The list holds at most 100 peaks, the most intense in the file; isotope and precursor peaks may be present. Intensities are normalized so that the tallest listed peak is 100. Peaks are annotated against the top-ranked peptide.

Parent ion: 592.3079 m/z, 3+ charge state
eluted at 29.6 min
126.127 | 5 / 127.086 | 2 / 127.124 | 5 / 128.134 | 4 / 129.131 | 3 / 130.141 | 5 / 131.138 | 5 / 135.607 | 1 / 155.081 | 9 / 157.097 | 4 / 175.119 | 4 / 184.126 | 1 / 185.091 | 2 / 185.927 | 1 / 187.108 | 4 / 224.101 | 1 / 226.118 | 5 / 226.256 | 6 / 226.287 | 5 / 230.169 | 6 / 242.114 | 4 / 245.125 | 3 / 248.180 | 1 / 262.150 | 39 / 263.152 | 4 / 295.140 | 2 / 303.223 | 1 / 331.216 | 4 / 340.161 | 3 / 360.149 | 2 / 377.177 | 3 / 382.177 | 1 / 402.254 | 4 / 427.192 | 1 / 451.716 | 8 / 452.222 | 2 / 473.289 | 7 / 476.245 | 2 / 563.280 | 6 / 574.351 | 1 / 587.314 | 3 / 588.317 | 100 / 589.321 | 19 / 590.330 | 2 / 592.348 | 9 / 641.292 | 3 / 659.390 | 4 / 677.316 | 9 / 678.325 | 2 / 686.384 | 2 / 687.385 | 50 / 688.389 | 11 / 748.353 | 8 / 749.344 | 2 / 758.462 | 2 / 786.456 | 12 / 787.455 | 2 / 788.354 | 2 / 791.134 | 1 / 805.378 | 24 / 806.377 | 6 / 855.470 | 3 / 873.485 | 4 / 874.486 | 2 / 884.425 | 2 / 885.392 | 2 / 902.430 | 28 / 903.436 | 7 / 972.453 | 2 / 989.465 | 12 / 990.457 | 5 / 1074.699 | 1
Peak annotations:
- 175.119: y1 +R
- 262.150: y2 +S
- 377.177: y3 +D
- 476.245: y4 +V
- 563.280: y5 +S
- 677.316: y6 +N
- 748.353: y7 +A
- 805.378: y8 +G
- 902.430: y9 +P
- 451.716: y9++
- 989.465: y10 +S
- 331.216: b1 +(tmt)-T
- 402.254: b2 +A
- 473.289: b3 +A
- 588.317: b4 +D
- 687.385: b5 +V
- 786.456: b6 +V
- 873.485: b7 +S
- 245.125: y2-NH3
- 360.149: y3-NH3
- 788.354: y8-NH3
- 884.425: y9-H2O
- 855.470: b7-H2O
- 303.223: a1
- 659.390: a5
- 758.462: a6
- 127.086: int. PG-CO
- 155.081: int. PG
- 157.097: int. SP-CO
- 185.091: int. SP
- 187.108: int. VS
- 224.101: int. SPG-H2O
- 226.118: int. PGA
- 242.114: int. SPG
- 340.161: int. PGAN
- 427.192: int. PGANS
- 230.169: whole tag
- 126.127: reporter ion
- 127.124: reporter ion
- 128.134: reporter ion
- 129.131: reporter ion
- 130.141: reporter ion
- 131.138: reporter ion
- 263.152: y2 isotope
- 589.321: b4 isotope
- 678.325: y6 isotope
- 688.389: b5 isotope
- 787.455: b6 isotope
- 806.377: y8 isotope
- 874.486: b7 isotope
- 903.436: y9 isotope
Putative peptide: (tmt)-TAADVVSPGANSVDSR (prob. 99%)
Calculated mass: 1773.9060 Da | Intensity explained: 90% | Source protein: OTU domain-containing protein 4 (OTUD4, Q01804) | Location: 1000-1015 | Species: Homo sapiens | Neutral mass: 1773.902 Da | Order taken from the database: none

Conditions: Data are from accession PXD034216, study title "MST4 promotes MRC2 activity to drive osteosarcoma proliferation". Taxonomy: Homo sapiens. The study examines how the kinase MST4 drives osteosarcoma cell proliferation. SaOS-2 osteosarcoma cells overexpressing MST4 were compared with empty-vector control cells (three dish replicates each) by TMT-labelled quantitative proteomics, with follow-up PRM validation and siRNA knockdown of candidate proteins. Digest: trypsin. MS/MS on Orbitrap Fusion, fragmentation by HCD.